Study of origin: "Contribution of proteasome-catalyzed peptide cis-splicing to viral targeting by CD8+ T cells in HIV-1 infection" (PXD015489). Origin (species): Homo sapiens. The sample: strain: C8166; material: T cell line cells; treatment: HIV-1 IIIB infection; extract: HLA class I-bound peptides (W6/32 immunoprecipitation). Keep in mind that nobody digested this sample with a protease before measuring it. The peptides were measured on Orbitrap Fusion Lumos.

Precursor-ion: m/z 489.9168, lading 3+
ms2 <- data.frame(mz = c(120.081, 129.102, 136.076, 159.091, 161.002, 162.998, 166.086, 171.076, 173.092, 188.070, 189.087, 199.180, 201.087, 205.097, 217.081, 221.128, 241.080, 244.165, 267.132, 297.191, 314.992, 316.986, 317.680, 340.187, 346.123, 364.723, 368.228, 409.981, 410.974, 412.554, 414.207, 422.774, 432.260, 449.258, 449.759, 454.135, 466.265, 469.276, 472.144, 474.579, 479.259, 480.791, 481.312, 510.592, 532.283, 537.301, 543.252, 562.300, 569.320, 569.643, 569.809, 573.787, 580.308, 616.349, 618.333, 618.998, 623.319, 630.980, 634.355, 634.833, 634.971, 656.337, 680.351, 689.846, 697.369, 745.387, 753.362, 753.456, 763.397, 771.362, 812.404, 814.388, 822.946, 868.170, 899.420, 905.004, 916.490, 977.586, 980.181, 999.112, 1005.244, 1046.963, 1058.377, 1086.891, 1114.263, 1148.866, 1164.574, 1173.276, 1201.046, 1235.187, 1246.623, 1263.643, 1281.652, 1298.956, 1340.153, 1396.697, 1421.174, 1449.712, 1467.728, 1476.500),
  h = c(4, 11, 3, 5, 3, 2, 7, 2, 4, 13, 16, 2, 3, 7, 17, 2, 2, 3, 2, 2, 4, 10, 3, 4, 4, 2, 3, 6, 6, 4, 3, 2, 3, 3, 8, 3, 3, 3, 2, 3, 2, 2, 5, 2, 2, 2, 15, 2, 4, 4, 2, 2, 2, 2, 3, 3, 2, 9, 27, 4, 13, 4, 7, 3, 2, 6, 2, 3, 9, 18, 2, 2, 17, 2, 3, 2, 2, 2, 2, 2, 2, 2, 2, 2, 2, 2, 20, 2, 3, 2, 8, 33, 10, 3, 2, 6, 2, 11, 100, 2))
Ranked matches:
1. REQELDQHKVW: 0.99
Mods: none
Precursor error: +1.3 ppm
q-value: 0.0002
Neutral mass: 1466.729 Da
Stretches of unproven order: R1-Q3
Fragment assignments: precursor (1467.73) | b10 (1263.64) | b9 (1164.57) | b6 (771.36) | b4 (543.25) | b10-NH3 (1246.62) | y1 (205.10) | y5-NH3 (680.35) | Imm-W (159.09) | b5 (656.34) | y4 (569.32) | b3 (414.21) | y3 (432.26) | b7 (899.42) | y6 (812.40) | b10-H2O++ (623.32) | b9-H2O++ (573.79)